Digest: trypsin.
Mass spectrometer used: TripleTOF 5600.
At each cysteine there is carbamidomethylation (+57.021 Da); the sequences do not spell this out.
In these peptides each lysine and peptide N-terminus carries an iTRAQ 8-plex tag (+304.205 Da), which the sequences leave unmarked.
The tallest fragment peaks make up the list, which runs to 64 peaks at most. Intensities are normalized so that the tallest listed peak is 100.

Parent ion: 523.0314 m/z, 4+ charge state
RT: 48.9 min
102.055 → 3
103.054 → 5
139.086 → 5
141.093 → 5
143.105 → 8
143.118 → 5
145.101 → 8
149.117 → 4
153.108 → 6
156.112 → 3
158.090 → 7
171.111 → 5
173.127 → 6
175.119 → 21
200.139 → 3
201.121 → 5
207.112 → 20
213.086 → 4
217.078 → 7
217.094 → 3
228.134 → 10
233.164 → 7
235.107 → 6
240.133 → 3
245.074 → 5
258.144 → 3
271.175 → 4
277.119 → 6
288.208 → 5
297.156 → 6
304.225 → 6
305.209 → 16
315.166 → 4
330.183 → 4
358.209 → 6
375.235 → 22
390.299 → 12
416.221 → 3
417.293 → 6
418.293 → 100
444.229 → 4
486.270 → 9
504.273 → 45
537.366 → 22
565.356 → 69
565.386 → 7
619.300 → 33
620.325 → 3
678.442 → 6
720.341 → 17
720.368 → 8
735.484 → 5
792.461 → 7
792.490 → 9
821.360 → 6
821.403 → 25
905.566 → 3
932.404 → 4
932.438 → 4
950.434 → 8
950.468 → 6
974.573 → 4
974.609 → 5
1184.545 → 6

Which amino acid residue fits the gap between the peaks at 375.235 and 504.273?
Gap 129.038: glutamate (E), residue mass 129.043.

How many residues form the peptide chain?
16 residues in total.

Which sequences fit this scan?
  LFIGGLSFETTDESLR (confidence 0.99)

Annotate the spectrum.
102.055: Imm-E
143.118: int. IG-CO
158.090: y1-NH3
171.111: int. IG
173.127: int. LS-CO
175.119: y1
201.121: int. LS
207.112: int. SF-CO
217.078: int. TD
217.094: int. SF-H2O
228.134: int. IGG
235.107: int. SF
240.133: int. GLS-H2O
245.074: int. DE
258.144: int. GLS
271.175: y2-NH3
288.208: y2
305.209: whole tag
315.166: int. GGLS
358.209: y3-NH3
375.235: y3
390.299: a1
418.293: b1
486.270: y4-H2O
504.273: y4
537.366: a2
565.356: b2
619.300: y5
678.442: b3
720.341: y6
735.484: b4
792.490: b5
821.403: y7
905.566: b6
932.438: y8-H2O
950.434: y8
974.609: b7-H2O
1184.545: y10

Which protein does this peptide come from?
RRM domain-containing protein (HNRNPA1, A0ABI7ZTH1), residues 16 to 31; the same sequence is also encoded elsewhere (other genes: 3).